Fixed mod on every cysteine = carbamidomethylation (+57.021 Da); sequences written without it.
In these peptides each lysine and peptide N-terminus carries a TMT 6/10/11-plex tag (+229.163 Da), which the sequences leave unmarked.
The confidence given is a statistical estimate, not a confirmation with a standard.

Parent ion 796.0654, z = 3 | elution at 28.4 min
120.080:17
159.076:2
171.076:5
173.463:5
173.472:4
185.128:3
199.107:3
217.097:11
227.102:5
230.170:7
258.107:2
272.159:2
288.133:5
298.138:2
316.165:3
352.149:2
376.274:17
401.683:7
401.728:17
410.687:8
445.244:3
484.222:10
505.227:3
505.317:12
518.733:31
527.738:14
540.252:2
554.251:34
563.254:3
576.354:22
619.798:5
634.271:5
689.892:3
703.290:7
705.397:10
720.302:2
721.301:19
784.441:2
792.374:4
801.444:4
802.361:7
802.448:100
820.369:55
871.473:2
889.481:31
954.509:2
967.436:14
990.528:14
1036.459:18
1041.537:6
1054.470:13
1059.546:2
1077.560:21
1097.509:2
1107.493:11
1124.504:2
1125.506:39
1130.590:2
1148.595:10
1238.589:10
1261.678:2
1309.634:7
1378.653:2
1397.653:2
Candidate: CDESVFSALASTSPEAEK (99%)
Modified residues: only the fixed ones
Monoisotopic mass: 2385.1776 Da
Share of listed intensity explained: 76%
Bond coverage: 16 of 17
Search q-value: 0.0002
Source protein: Dipeptidyl peptidase 3 (CTHT_0009590, G0S0D1)
Measured neutral mass: 2385.174 Da
Identified fragments:
immonium F 120.080
internal-SA 159.076
internal-AL 185.128
internal-PE-CO 199.107
internal-PE 227.102
tag ion 230.170
internal-SAL 272.159
internal-PEA 298.138
y1+ 376.274
y5++ 401.728
y6++ 445.244
b2+ 505.227
y2+ 505.317
y3+ 576.354
b3+ 634.271
b4-H2O+ 703.290
y4+ 705.397
b4+ 721.301
y5-H2O+ 784.441
a5+ 792.374
b5-H2O+ 802.361
y5+ 802.448
b5+ 820.369
y6-H2O+ 871.473
y6+ 889.481
b6+ 967.436
y7+ 990.528
b7-H2O+ 1036.459
b7+ 1054.470
y8-H2O+ 1059.546
y8+ 1077.560
a8+ 1097.509
b8-H2O+ 1107.493
b8+ 1125.506
y9-H2O+ 1130.590
y9+ 1148.595
b9+ 1238.589
y10+ 1261.678
b10+ 1309.634
b11-H2O+ 1378.653

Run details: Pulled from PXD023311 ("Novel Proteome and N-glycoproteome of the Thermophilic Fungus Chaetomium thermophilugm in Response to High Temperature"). Organism(s): Thermochaetoides thermophila. Sample conditions: strain: CGMCC 3.17990; material: mycelium; medium: CCM medium; time: 3 days growth; temperature: 30, 50 and 55 °C mixed in one TMT set; fraction: 9. The proteins underwent trypsin digestion. The spectra come from Q Exactive Plus, and fragmentation was by HCD.